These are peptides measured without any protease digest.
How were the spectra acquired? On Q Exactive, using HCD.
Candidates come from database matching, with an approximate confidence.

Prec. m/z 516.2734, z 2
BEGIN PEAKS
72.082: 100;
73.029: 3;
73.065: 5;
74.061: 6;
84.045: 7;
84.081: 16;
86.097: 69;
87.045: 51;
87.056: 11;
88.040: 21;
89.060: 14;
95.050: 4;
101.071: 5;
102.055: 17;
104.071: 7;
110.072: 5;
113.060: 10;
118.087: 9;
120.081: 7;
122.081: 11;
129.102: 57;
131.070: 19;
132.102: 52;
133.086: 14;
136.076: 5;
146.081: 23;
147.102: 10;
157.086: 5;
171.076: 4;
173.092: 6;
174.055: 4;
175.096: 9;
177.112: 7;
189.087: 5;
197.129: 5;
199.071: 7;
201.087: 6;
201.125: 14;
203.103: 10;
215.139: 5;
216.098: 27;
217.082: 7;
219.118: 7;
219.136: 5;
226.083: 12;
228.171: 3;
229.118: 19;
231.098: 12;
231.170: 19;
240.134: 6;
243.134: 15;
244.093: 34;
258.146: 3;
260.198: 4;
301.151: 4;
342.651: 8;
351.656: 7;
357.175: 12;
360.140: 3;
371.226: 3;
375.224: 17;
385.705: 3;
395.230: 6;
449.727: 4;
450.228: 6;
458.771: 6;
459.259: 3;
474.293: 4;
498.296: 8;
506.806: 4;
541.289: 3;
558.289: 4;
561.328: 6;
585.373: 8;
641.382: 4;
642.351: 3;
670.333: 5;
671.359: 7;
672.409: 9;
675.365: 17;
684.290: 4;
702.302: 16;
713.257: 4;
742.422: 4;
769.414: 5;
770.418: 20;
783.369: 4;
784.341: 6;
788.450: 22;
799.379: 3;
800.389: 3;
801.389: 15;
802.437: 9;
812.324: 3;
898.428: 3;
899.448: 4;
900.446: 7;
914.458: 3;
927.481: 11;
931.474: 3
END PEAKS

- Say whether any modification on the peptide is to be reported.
  No.

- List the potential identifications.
  NELNSVKEV [0.99]

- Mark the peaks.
  m/z 118.09: y1
m/z 375.22: y3
m/z 474.29: y4
m/z 561.33: y5
m/z 675.37: y6
m/z 788.45: y7
m/z 244.09: b2
m/z 357.18: b3
m/z 914.46: b8
m/z 229.12: y2-H2O
m/z 226.08: b2-H2O
m/z 87.06: a1
m/z 216.10: a2
m/z 301.15: int NSV
m/z 72.08: immonium V
m/z 84.05: immonium E-H2O
m/z 84.08: immonium K-NH3
m/z 86.10: immonium L/I
m/z 102.06: immonium E